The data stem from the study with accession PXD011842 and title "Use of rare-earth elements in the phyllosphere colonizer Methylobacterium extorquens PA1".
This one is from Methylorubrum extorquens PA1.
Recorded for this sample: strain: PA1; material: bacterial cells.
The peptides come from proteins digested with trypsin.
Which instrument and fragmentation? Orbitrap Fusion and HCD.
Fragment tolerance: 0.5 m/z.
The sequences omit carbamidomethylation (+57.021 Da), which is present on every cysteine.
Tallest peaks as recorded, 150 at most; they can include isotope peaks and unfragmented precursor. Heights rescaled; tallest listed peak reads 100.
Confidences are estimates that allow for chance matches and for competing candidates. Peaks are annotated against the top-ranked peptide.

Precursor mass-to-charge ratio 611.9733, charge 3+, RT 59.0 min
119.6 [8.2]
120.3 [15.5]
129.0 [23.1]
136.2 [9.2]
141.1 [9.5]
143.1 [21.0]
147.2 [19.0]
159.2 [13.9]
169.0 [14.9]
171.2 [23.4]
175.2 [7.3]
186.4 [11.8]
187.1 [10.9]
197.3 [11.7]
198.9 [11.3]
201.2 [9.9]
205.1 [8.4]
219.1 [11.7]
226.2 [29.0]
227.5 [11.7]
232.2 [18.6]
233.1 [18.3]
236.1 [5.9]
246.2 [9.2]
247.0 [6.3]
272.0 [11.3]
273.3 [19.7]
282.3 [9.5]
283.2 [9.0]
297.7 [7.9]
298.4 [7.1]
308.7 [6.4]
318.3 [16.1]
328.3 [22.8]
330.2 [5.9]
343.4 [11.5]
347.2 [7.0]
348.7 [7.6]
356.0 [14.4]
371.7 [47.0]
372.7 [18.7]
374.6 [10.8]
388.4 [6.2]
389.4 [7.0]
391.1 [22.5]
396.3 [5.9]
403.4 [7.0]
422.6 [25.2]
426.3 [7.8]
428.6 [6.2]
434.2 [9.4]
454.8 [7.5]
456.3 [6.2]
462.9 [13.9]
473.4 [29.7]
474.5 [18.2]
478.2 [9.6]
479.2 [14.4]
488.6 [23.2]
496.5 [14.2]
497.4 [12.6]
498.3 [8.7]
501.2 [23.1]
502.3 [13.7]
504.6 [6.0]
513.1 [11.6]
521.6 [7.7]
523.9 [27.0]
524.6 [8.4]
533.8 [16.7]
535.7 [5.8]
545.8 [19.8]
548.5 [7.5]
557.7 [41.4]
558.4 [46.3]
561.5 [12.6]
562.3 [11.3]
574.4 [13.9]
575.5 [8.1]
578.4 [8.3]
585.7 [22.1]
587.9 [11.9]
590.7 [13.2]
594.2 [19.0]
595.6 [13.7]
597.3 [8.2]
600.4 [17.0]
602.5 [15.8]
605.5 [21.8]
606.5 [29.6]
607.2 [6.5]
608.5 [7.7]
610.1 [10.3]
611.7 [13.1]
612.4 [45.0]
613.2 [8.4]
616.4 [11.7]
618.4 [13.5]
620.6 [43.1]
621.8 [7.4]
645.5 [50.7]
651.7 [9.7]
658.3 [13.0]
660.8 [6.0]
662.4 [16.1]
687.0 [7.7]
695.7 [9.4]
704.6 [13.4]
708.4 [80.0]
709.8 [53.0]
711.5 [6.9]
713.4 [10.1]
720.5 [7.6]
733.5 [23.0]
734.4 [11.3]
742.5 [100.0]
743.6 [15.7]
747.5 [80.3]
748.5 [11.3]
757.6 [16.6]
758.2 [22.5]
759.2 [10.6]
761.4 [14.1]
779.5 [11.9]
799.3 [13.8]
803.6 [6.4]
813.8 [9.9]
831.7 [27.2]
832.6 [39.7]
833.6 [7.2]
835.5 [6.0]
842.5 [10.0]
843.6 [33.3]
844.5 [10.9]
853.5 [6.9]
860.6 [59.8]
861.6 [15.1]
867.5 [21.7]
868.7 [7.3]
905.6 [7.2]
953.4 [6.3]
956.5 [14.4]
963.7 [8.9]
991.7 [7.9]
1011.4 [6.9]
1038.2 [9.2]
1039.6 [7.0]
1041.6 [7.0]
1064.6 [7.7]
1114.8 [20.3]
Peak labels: y1 +K 147.2; y4 +GLA 388.4; y6 +SV 574.4; y7 +A 645.5; y8 +P 742.5; y8++ 371.7; y9 +T 843.6; y9++ 422.6; b6 747.5; b7 +I 860.6; b8++ +M 496.5; b10++ +TP 595.6; y2-NH3 201.2; b16-H2O++ 835.5; immonium Y 136.2; y8 13C 743.6; b6 13C 748.5; b7 13C 861.6
ID: HSETYEIMTPASVGLAK
Match probability: 99%
Modifications: none
Calculated monoisotopic mass: 1832.8978 Da
Error: +0.1 ppm
Intensity explained: 22%
Bonds covered: 8 of 16
Protein match: 2-isopropylmalate synthase (leuA, A0A2N9AQT8)
Taxon: Methylorubrum extorquens
Order not shown by the fragments: H1-E6, S12-V13, G14-A16